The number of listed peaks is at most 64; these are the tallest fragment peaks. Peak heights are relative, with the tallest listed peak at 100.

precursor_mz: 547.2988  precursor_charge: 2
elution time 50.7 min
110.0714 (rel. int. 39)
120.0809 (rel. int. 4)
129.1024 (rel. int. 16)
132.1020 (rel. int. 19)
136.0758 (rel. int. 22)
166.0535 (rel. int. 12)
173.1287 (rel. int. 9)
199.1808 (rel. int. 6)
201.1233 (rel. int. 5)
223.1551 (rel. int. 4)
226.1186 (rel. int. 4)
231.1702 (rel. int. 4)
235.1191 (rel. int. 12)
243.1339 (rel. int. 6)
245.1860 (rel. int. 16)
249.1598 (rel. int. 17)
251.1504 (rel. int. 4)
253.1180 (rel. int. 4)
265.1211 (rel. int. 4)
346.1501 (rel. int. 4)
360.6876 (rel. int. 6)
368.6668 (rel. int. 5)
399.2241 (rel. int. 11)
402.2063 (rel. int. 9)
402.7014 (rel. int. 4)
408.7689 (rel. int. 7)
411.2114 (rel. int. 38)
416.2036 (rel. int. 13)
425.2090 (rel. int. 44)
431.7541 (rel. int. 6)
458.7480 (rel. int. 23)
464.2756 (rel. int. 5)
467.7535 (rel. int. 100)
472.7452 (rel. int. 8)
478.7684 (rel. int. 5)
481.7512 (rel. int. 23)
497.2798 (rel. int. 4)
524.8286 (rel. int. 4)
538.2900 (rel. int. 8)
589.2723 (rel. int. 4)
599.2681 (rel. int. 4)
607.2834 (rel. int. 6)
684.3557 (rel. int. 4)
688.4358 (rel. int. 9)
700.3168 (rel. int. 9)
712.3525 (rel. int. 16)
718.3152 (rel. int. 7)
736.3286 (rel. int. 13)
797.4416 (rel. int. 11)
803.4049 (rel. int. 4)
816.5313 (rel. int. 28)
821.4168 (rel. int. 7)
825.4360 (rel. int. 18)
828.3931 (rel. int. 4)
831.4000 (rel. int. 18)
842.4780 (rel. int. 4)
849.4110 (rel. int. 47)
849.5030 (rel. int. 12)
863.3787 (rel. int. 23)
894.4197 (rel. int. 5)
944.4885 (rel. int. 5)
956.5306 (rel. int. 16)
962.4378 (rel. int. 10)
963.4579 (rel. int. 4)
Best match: HPEKDELIL
Assignment confidence: confident, 99%
Formula: C49H80N12O16
Monoisotopic mass: 1092.5815 Da
Precursor error: +1.4 ppm
Bonds covered: 6 of 8
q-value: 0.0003
Source protein: Kelch domain-containing protein 4 (KLHDC4, Q8TBB5)
Location: 72-80
Residues the ladder does not order: E3-D5
Peak identities: {"110.0714": "immonium H", "132.1020": "y(1)", "235.1191": "b(2)", "245.1860": "y(2)", "346.1501": "b(3)-H2O", "368.6668": "b(6)^2+", "416.2036": "b(7)-H2O^2+", "425.2090": "b(7)^2+", "472.7452": "b(8)-H2O^2+", "478.7684": "y(8)^2+", "481.7512": "b(8)^2+", "538.2900": "precursor-H2O^2+", "589.2723": "b(5)-H2O", "599.2681": "int. PEKDE", "607.2834": "b(5)", "712.3525": "int. PEKDEL", "718.3152": "b(6)-H2O", "736.3286": "b(6)", "821.4168": "a(7)", "831.4000": "b(7)-H2O", "849.4110": "b(7)", "944.4885": "b(8)-H2O", "956.5306": "y(8)"}

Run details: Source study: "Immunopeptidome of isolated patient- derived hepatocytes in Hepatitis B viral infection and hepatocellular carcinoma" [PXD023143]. Taxon: Homo sapiens. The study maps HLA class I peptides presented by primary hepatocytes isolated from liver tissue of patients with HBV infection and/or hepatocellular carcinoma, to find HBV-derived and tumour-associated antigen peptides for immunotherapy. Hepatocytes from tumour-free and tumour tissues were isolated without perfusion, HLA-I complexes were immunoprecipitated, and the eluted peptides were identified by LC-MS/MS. The spectra come from peptides that were not subjected to protease digestion. Acquisition details: instrument Orbitrap Fusion Lumos, fragmentation HCD.